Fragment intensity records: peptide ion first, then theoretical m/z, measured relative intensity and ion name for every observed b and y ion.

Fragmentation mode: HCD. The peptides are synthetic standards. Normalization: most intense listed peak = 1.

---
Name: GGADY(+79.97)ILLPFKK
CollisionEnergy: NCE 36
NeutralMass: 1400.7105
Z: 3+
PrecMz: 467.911
mz: [115.050,147.113,186.087,260.168,275.208,301.114,422.276,519.329,544.144,632.413,657.228,745.497,770.312,858.581]
abundance: [0.100,0.090,0.040,0.180,0.350,0.100,0.190,1.000,0.220,0.170,0.190,0.090,0.040,0.050]
ann: ["b2","y1","b3","y4²⁺","y2","b4","y3","y4","b5","y5","b6","y6","b7","y7"]

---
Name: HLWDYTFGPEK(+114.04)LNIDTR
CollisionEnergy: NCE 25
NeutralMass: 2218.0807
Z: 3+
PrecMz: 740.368
mz: [175.119,251.150,276.167,391.194,437.230,487.275,504.278,552.257,600.323,618.321,628.833,702.367,715.320,731.405,744.849,801.391,816.367,834.423,858.412,891.936,963.436,972.468,984.976,1020.457,1041.518,1199.638,1256.659]
abundance: [0.120,0.620,1.000,0.210,0.070,0.080,0.120,0.150,0.540,0.630,0.590,0.590,0.150,0.800,0.160,0.090,0.340,0.180,0.100,0.090,0.410,0.390,0.700,0.400,0.170,0.160,0.270]
ann: ["y1","b2","y2","y3","b3","y7²⁺","y4","b4","y9²⁺","y5","y10²⁺","y11²⁺","b5","y6","b11²⁺","b12²⁺","b6","y13²⁺","b13²⁺","y14²⁺","b7","b15²⁺","y15²⁺","b8","y16²⁺","y9","y10"]

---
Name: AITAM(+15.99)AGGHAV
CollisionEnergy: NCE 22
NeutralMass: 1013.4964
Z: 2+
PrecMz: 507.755
mz: [118.086,185.128,189.123,286.176,326.182,329.652,357.213,365.171,383.204,413.697,415.695,440.225,449.216,472.237,504.249,511.262,575.286,632.307,658.298,729.335,826.388,830.383,897.425]
abundance: [0.010,0.440,0.020,0.180,0.020,0.070,0.060,0.050,0.050,0.040,1.000,0.170,0.090,0.070,0.070,0.180,0.050,0.020,0.200,0.170,0.010,0.550,0.010]
ann: ["y1","b2","y2","b3","y3","y7²⁺","b4","y8²⁺","y4","b9²⁺","y9²⁺","y5","b10²⁺","y10²⁺","b5","y6","b6","b7","y7","y8","b9","y9","b10"]

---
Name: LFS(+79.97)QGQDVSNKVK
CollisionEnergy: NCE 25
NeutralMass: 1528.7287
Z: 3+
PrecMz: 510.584
mz: [147.113,261.160,288.179,337.713,395.227,428.158,459.256,487.767,551.796,575.351,635.295,674.420,708.830,789.446,856.324,974.527]
abundance: [0.120,0.370,0.080,0.200,0.080,0.090,0.040,0.220,0.160,0.820,1.000,0.170,0.400,0.220,0.320,0.050]
ann: ["y1","b2","y5²⁺","y6²⁺","y7²⁺","b3","y8²⁺","y9²⁺","y10²⁺","y5","y11²⁺","y6","y12²⁺","y7","b7","y9"]

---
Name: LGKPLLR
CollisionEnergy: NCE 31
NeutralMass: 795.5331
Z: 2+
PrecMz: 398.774
mz: [171.113,175.119,249.674,288.203,313.721,342.232,401.287,498.340,626.435,683.456]
abundance: [0.020,0.090,0.060,0.020,0.030,0.020,0.040,1.000,0.040,0.170]
ann: ["b2","y1","y4²⁺","y2","y5²⁺","y6²⁺","y3","y4","y5","y6"]

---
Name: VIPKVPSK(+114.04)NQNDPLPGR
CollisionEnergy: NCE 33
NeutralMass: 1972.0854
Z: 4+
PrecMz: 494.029
mz: [165.100,175.119,213.160,232.140,270.169,329.193,438.307,442.277,511.279,537.376,539.330,555.301,587.652,626.823,654.357,670.339,718.866,768.400,832.447,896.458,1010.501]
abundance: [0.060,0.140,0.190,0.050,0.060,1.000,0.010,0.070,0.010,0.020,0.910,0.020,0.040,0.010,0.080,0.030,0.200,0.130,0.010,0.030,0.030]
ann: ["y3²⁺","y1","b2","y2","y5²⁺","y3","b4","y4","b13³⁺","b5","y5","y14³⁺","y15³⁺","y10²⁺","y6","y11²⁺","y12²⁺","y7","y14²⁺","y8","y9"]